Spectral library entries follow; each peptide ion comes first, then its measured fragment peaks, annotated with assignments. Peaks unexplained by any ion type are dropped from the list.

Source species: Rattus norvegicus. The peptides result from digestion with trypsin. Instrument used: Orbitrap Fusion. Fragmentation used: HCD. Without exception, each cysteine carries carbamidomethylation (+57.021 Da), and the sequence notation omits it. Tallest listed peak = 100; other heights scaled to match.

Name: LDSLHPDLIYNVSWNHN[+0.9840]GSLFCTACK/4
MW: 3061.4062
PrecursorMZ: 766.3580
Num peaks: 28
110.07 30 Imm-H
120.08 21 Imm-F
136.08 100 Imm-Y
201.12 12 a2
229.12 13 b2
278.11 23 internal YN
307.14 22 y2
338.18 12 internal SLH
378.18 13 y3
479.23 15 y4
566.29 24 b5
639.26 26 y5
705.30 13 y12++
778.37 19 b7
786.32 18 y6
798.34 18 y13++
841.85 83 y14++
891.45 77 b8
948.41 35 y16++
983.78 11 y25+++
1004.54 70 b9
1021.44 15 y17-NH3++
1029.94 37 y17++
1043.47 23 y9
1158.49 27 y10
1167.61 19 b10
1281.65 17 b11
1295.56 11 y11
Reliability: 99%

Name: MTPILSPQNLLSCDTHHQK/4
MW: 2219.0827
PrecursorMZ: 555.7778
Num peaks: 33
183.15 85 internal PI-CO
200.14 27 internal NL-CO
205.10 73 a2
211.14 56 internal PI
226.12 34 internal PQ
228.13 18 internal NL
233.10 52 b2
275.17 15 y2
324.23 25 internal PIL
340.16 19 internal PQN
411.26 35 internal PILS
443.23 14 b4
463.20 15 y7++
506.72 77 y8++
526.59 47 y13+++
549.29 13 y4
563.26 100 y9++
619.80 31 y10++
625.34 25 b6-H2O
636.37 16 internal PILSPQ
643.35 15 b6
650.34 17 y5
668.31 18 y11-NH3++
676.82 62 y11++
732.34 26 y12-NH3++
765.36 18 y6
780.87 19 y13-NH3++
789.38 60 y13++
832.89 24 y14++
889.44 27 y15++
925.39 23 y7
1012.42 78 y8
1125.51 37 y9
Reliability: 99%

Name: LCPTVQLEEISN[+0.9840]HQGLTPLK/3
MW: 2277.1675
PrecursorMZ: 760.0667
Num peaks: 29
147.11 10 y1
181.10 13 internal PT-H2O
199.11 21 internal PT
246.13 38 a2
274.12 79 b2
357.25 35 y3
426.23 33 internal PTVQ
458.30 16 y4
628.40 18 y6
668.36 13 internal PTVQLE
669.03 48 y18+++
733.87 9 y13++
756.46 15 y7
790.42 10 y14++
845.44 9 y15-H2O++
845.94 18 y15-NH3++
854.45 13 y15++
893.52 23 y8
903.98 19 y16++
954.51 9 y17++
994.53 19 y18-NH3++
1003.03 73 y18++
1003.54 100 y18++ isotope
1008.54 21 y9
1095.58 47 y10
1208.66 22 y11
1337.70 19 y12
1466.74 23 y13
1579.82 13 y14
Reliability: 99%

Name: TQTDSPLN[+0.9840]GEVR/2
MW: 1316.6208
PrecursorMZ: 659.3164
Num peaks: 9
175.12 38 y1
230.11 70 b2
460.25 33 y4
575.28 32 y5
650.31 46 parent-H2O++
785.42 66 y7
872.44 49 y8
987.47 38 y9
1088.52 100 y10
Reliability: 98%